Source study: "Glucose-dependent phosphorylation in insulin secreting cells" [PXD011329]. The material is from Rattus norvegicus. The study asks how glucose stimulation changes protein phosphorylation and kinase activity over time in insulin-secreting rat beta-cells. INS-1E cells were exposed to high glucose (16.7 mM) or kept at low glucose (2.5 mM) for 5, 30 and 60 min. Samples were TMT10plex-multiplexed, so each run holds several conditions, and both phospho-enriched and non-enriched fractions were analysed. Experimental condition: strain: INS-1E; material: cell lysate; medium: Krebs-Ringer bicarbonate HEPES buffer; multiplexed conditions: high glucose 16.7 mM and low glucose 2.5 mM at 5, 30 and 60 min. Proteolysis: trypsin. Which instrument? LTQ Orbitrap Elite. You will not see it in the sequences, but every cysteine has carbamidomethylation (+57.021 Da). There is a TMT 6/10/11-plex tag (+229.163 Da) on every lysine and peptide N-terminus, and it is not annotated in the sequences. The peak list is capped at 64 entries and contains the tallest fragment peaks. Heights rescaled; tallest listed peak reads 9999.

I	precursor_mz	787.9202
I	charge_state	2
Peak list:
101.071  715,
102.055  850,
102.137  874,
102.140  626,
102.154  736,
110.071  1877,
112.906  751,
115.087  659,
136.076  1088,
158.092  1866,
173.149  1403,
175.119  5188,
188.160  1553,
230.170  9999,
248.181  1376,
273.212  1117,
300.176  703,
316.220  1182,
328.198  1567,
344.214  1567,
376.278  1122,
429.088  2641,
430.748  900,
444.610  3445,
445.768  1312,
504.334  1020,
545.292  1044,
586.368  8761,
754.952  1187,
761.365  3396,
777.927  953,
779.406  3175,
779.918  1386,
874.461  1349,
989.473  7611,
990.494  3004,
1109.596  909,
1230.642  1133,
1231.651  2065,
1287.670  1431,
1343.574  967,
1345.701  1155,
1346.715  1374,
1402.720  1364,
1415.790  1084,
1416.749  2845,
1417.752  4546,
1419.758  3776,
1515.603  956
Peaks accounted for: 175.119 is y1+ +R, 586.368 is y5+, 1231.651 is y12+, 344.214 is b1+ +N, 545.292 is b4+ +GGS, 761.365 is b6+ +SE, 874.461 is b7+ +L, 989.473 is b8+ +D, 158.092 is y1-NH3+, 328.198 is y3-NH3+, 316.220 is a1+, 779.406 is p-NH3++, 101.071 is imm Q, 102.055 is imm E, 230.170 is tag ion
Call: NGGSSELDLQGIR - 0.99
PTMs: only the fixed ones
Elemental formula: C62[13C]4H112N19[15N]O24
Calculated mass: 1573.8263 Da
Precursor error: -0.3 ppm
Cleavages seen: 6 of 12
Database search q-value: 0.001
Taxon: Rattus norvegicus
Residues whose order the peaks leave open: G2-S4, S5-E6, L9-I12